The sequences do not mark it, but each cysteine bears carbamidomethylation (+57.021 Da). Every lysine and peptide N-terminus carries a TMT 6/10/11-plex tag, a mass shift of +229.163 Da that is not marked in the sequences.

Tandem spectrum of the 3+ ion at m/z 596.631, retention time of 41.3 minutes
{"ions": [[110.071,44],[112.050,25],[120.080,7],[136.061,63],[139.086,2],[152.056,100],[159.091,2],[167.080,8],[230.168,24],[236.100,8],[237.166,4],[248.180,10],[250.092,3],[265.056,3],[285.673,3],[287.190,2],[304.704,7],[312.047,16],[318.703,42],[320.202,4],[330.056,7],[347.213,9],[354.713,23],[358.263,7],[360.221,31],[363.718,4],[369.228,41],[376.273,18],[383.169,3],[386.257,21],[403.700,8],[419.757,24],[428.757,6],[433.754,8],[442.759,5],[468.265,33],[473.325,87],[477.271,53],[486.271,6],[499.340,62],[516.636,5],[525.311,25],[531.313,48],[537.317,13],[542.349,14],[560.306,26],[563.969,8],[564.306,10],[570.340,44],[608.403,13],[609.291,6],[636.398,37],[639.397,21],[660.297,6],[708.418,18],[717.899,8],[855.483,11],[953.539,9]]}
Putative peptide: GVLHTFS[+79.9663]PS[+79.9663]PK [70%] or GVLHT[+79.9663]FSPS[+79.9663]PK [25%]
Protein: Transcriptional repressor p66-alpha (GATAD2A, Q86YP4) | Measured neutral mass: 1786.871 Da
Fragment ions (first sequence):
| m/z | ion |
|---|---|
| 110.071 | Imm-H |
| 120.080 | Imm-F |
| 230.168 | tag ion |
| 237.166 | y2++ |
| 265.056 | internal S[+79.9663]P |
| 287.190 | b1 |
| 318.703 | b4++ |
| 320.202 | y4-H3PO4++ |
| 358.263 | a2 |
| 360.221 | b5-H2O++ |
| 369.228 | b5++ |
| 376.273 | y1 |
| 386.257 | b2 |
| 403.700 | y5-H3PO4++ |
| 433.754 | b6-H2O++ |
| 442.759 | b6++ |
| 473.325 | y2 |
| 477.271 | b7-H3PO4++ |
| 499.340 | b3 |
| 542.349 | y3-H3PO4 |
| 563.969 | precursor-H3PO4+++ |
| 564.306 | precursor-H3PO4+++ 13C |
| 608.403 | a4 |
| 609.291 | b9-H3PO4++ |
| 636.398 | b4 |
| 639.397 | y4-H3PO4 |
| 953.539 | b7-H3PO4 |

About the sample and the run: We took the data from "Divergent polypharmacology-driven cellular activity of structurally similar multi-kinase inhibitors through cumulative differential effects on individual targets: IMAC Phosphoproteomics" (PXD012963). Source species: Homo sapiens. The sample: strain: NCI-H1155; material: cells; health: lung cancer cell line; dose: 1 µM; time: 3 h; extract: IMAC phosphopeptide enrichment; tmt channels: DMSO vehicle, foretinib, cabozantinib (duplicates each). The digestion used trypsin. The instrument in this experiment was Q Exactive.